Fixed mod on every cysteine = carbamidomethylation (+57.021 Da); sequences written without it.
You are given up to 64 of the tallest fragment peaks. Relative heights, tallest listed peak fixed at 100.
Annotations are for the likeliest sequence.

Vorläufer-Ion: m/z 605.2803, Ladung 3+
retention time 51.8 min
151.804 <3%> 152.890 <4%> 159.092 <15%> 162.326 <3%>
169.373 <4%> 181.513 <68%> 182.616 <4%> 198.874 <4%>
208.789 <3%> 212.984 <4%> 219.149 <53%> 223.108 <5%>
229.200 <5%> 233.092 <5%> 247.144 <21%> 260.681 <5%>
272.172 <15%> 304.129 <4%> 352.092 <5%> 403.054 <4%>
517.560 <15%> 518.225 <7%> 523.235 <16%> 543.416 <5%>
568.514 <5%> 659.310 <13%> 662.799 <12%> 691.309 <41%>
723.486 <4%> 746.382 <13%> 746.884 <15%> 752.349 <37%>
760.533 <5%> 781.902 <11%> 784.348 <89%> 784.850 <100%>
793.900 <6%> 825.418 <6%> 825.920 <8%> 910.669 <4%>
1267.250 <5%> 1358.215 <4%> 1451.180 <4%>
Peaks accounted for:
mz,ion
272.172,y2
662.799,y11++
691.309,y12++
784.348,y13++
523.235,y13+++
247.144,b2
659.310,y12-CH4SO++
752.349,y13-CH4SO++
219.149,a2
159.092,immonium W
784.850,y13++ M+1
Candidate sequences:
1. FVWGGACM(+15.99)GFQREPR | very likely, 90%
Mods: oxidation on M8
Formula: C80H116N24O21S2
Intensity explained: 62%
Backbone bonds with an ion: 4 of 14
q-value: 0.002
Observed mass: 1812.819 Da
Order taken from the database: F1-V2, G5-E13, P14-R15

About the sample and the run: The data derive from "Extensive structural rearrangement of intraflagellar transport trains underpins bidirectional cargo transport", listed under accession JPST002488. The sample was prepared from Chlamydomonas reinhardtii. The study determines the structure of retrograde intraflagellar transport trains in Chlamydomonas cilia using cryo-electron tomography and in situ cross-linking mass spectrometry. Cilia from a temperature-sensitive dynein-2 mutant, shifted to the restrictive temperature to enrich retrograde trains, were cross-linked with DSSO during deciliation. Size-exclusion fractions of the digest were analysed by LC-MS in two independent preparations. Sample details: strain: CC-4422 (dhc1b-3, mt+); genotype: dhc1b-3 temperature-sensitive dynein-2 heavy chain mutant; material: cilia; treatment: 34 °C for 10 hours, in situ DSSO cross-linking; medium: Tris-acetate-phosphate (TAP); extract: DSSO cross-linked peptides, size exclusion chromatography fraction; fraction: SEC B12. The sample was digested using trypsin. Measured on Orbitrap Eclipse.